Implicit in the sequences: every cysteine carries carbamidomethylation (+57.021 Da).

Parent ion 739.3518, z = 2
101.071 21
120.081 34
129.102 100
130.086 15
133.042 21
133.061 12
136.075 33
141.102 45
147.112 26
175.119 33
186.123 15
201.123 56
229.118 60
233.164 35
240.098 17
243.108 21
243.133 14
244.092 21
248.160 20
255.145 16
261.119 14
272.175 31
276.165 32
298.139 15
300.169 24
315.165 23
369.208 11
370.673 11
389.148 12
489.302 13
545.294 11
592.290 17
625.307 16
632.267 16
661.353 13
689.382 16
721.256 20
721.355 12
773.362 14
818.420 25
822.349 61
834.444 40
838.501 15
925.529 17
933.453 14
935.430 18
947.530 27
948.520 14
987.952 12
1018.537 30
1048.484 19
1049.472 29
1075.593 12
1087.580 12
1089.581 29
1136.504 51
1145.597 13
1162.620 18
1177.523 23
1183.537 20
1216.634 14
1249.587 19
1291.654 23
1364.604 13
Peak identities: 129.10 y1-H2O, 822.35 y7, 229.12 b2, 201.12 a2, 1136.50 y10, 1049.47 y9, 147.11 y1, 101.07 imm(Q), 1249.59 y11, 935.43 y8, 592.29 y5, 130.09 y1-NH3, 1364.60 y12
Candidate: IDISNIDDTQESK
Match confidence: very high
Next best: none
Mods: none | Chemical formula: C60H100N16O27 | Mass error: -3.6 ppm | Share of listed intensity explained: 32% | Backbone bonds with an ion: 8 of 12 | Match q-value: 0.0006 | Protein: Neuronal-specific septin-3-like isoform X1 (LOC116302183, A0A6P8IKI7) | Position in protein: 393-405 | Residues whose order the peaks leave open: T9-S12
Looks chimeric with: GKESQLSQISMLR, charge 2, m/z 738.89; its peaks: 175.12 y1, 186.12 b2, 315.17 b3, 834.44 y7, 947.53 y8, 1075.59 y9, 1162.62 y10

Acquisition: Taxonomy: Actinia fragacea. Proteome survey of the sea anemone Actinia fragacea, comparing the venomous nematocyst extract with four tissues (acrorhagi, tentacles, mesenteric filaments, column) and mucus secretion. Nematocysts were isolated from pooled tentacles of specimen batches, and tissues and mucus were dissected from three specimens, to catalogue toxins, antimicrobial peptides and other bioactive proteins. Conditions of this sample: material: nematocysts; extract: SDT buffer protein extract, trypsin digest. The proteins were cleaved with trypsin. The mass spectrometer used for acquisition was Q Exactive HF.